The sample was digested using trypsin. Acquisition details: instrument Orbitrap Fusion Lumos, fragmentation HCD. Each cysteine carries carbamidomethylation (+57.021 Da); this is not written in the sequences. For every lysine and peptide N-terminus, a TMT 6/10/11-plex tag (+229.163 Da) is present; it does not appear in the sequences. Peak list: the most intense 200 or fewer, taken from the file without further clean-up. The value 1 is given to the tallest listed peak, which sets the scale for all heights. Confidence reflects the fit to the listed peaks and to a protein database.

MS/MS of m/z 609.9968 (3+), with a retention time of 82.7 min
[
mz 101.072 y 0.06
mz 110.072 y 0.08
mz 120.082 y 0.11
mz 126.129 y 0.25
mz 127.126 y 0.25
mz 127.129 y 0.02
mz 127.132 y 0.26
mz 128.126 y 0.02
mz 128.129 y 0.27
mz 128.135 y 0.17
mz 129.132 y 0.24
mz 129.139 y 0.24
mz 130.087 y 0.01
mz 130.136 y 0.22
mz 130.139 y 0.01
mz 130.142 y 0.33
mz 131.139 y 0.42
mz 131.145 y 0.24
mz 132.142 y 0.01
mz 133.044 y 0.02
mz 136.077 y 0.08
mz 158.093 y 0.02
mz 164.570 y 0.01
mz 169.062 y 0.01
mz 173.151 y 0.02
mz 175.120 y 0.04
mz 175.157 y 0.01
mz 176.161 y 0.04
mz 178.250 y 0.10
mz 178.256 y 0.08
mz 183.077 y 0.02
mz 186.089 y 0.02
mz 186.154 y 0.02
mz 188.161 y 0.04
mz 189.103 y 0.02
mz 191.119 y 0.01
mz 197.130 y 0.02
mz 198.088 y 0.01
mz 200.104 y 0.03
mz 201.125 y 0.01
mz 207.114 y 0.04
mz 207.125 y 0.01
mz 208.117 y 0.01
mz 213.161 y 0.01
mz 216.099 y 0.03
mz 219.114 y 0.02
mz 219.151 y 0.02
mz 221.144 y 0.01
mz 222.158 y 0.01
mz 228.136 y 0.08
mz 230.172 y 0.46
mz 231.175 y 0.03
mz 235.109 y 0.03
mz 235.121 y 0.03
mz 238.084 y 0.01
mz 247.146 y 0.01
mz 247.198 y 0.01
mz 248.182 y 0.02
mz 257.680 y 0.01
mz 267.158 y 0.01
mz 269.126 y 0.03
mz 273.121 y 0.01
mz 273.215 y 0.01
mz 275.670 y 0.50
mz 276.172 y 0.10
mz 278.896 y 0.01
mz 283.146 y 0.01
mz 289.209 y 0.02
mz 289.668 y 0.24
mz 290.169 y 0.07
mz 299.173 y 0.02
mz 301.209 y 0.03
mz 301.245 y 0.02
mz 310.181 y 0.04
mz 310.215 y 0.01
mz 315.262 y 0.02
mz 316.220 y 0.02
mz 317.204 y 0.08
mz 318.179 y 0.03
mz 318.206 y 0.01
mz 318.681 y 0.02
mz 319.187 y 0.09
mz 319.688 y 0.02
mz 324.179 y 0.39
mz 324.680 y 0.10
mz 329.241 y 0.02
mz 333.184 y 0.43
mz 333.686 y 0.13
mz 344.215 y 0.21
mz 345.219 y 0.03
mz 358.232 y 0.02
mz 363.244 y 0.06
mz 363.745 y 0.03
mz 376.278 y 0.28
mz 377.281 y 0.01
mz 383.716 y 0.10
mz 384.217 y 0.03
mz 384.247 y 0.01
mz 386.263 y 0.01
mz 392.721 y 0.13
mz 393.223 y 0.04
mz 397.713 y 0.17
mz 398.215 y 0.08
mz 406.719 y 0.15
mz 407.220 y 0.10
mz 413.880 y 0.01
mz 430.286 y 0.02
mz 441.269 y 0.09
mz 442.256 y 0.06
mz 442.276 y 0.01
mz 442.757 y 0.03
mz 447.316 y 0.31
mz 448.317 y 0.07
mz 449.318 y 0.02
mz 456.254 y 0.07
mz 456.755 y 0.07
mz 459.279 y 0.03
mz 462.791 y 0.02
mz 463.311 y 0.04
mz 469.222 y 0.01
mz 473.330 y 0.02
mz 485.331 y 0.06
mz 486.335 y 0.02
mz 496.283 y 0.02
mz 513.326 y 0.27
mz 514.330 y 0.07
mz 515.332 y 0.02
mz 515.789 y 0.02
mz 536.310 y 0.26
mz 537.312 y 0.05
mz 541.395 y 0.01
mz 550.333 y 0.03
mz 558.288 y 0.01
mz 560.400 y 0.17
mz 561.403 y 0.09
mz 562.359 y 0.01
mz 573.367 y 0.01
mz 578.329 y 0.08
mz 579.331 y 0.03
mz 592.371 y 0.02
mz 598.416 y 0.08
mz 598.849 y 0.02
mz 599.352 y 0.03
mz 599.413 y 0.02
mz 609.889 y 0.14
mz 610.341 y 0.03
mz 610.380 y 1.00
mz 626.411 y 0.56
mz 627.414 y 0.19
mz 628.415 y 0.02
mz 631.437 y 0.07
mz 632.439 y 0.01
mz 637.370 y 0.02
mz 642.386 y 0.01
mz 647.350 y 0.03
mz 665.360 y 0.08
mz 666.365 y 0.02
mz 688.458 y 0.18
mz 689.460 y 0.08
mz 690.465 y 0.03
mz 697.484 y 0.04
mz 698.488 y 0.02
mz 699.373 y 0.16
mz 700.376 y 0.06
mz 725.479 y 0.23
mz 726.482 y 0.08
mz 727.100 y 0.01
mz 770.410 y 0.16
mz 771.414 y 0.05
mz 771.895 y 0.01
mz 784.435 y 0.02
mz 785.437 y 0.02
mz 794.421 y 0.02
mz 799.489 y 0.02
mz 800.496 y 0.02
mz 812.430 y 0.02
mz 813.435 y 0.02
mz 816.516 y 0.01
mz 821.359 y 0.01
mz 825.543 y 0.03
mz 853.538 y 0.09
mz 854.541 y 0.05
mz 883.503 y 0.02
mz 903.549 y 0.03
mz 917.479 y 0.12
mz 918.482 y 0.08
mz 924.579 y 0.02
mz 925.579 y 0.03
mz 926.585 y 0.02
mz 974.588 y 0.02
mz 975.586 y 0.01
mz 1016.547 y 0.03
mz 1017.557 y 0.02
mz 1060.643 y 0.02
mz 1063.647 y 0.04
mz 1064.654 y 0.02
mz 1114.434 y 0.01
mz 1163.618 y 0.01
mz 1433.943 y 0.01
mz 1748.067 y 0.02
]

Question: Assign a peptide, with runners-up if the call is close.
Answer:
* NPHSFVFAYCK	0.99

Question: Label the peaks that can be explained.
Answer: y1 at 376.278, y2 at 536.310, y3 at 699.373, y4 at 770.410, y5 at 917.479, y6 at 1016.547, y7 at 1163.618, b1 at 344.215, b2 at 441.269, b3 at 578.329, b3 2+ at 289.668, b4 at 665.360, b4 2+ at 333.184, b5 at 812.430, b5 2+ at 406.719, b6 2+ at 456.254, b4-H2O at 647.350, b4-H2O 2+ at 324.179, b5-H2O at 794.421, b5-H2O 2+ at 397.713, a1 at 316.220, a3 at 550.333, a4 at 637.370, a5 at 784.435, internal PHSF at 469.222, imm H at 110.072, imm F at 120.082, imm C(cam) at 133.044, imm Y at 136.077, whole tag at 230.172, tag reporter at 126.129, tag reporter at 127.126, tag reporter at 127.129, tag reporter at 127.132, tag reporter at 128.126, tag reporter at 128.129, tag reporter at 128.135, tag reporter at 129.132, tag reporter at 129.139, tag reporter at 130.136, tag reporter at 130.139, tag reporter at 130.142, tag reporter at 131.139, tag reporter at 131.145, tag reporter iso1 at 132.142, whole tag iso1 at 231.175, b3 2+ iso1 at 290.169, b4-H2O 2+ iso1 at 324.680, b4 2+ iso1 at 333.686, b1 iso1 at 345.219, y1 iso1 at 377.281, b5-H2O 2+ iso1 at 398.215, b5 2+ iso1 at 407.220, b2 iso1 at 442.276, b6 2+ iso1 at 456.755, y2 iso1 at 537.312, b3 iso1 at 579.331, b4 iso1 at 666.365, y3 iso1 at 700.376, y4 iso1 at 771.414, b5 iso1 at 813.435, y5 iso1 at 918.482, y6 iso1 at 1017.557

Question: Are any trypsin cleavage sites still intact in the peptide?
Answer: None present.